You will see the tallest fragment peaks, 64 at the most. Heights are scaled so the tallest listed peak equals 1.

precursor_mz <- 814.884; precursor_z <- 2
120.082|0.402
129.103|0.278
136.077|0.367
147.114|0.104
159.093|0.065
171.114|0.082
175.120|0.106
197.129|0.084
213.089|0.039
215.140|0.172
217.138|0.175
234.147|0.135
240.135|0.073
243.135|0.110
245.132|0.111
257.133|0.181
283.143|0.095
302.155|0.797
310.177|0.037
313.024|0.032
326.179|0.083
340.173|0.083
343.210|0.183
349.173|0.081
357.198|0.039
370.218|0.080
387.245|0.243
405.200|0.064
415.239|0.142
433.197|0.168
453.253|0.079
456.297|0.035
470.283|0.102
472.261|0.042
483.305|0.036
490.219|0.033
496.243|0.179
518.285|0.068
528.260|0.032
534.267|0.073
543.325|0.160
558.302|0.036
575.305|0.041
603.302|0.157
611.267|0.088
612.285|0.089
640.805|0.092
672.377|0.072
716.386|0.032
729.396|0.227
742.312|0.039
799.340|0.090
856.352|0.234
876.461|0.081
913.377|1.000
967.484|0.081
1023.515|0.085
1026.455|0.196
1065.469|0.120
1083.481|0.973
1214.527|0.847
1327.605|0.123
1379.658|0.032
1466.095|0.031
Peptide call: LGMIMGLGGGMDFDSK
Estimated probability: 0.99
Chemical formula: C69H113N17O22S3; Intensity explained: 67%; Bond coverage: 14 of 15; Source protein: NAD-dependent protein deacetylase sirtuin-2 (SIRT2, Q8IXJ6); Organism: Homo sapiens
Fragment assignments: 913.377 y9; 1083.481 y11; 1214.527 y12; 302.155 b3; 120.082 imm. F; 129.103 y1-H2O; 387.245 a4; 856.352 y8; 1026.455 y10; 496.243 y4; 217.138 internal-MI-CO; 433.197 internal-GMIM; 603.302 b6; 415.239 b4; 234.147 y2; 1327.605 y13; 1065.469 y11-H2O; 245.132 internal-MI; 147.114 y1; 799.340 y7; 611.267 y5; 171.114 b2; 349.173 y3; 575.305 a6; 742.312 y6; 716.386 b7

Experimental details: This sample is of Homo sapiens origin. The spectra were recorded with HCD fragmentation.